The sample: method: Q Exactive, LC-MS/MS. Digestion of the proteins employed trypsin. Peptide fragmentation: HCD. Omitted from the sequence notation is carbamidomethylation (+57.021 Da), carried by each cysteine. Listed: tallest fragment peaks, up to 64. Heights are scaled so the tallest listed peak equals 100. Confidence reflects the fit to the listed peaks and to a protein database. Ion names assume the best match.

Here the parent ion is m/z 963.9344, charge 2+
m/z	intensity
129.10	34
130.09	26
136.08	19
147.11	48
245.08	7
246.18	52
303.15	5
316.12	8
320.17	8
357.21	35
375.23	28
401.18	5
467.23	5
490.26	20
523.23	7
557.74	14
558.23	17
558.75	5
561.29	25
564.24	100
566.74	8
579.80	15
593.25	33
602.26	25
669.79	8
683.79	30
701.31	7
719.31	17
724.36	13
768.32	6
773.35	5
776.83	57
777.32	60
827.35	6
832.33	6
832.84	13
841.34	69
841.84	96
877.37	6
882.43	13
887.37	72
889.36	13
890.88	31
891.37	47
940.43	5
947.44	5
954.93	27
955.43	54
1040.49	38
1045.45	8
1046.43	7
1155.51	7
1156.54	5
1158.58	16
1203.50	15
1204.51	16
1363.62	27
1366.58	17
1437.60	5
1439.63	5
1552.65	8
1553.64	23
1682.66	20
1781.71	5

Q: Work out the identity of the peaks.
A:
ion	m/z
y1-H2O	129.10
y1-NH3	130.09
Y immonium	136.08
y1	147.11
int(ED)	245.08
y2	246.18
b2-NH3	303.15
int(ADE)	316.12
b2	320.17
y3-H2O	357.21
y3	375.23
int(RED)	401.18
y4	490.26
b9 2+	523.23
b10-H2O 2+	557.74
b10-NH3 2+	558.23
y5	561.29
b4	564.24
b10 2+	566.74
b11-H2O 2+	593.25
b11 2+	602.26
b12 2+	683.79
b5	701.31
b13 2+	719.31
y6	724.36
b14-NH3 2+	768.32
b14 2+	776.83
b14 2+ isotope	777.32
b15-H2O 2+	832.33
b15-NH3 2+	832.84
b15 2+	841.34
b15 2+ isotope	841.84
y8	882.43
b7	887.37
b16 2+	890.88
b16 2+ isotope	891.37
precursor-H2O 2+	954.93
precursor-NH3 2+	955.43
y10	1040.49
b9	1045.45
y11	1155.51
b11	1203.50
y13	1363.62
b12	1366.58
b13	1437.60
b14	1552.65

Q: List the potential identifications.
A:
- YREDHADSASAYADEVK (99%)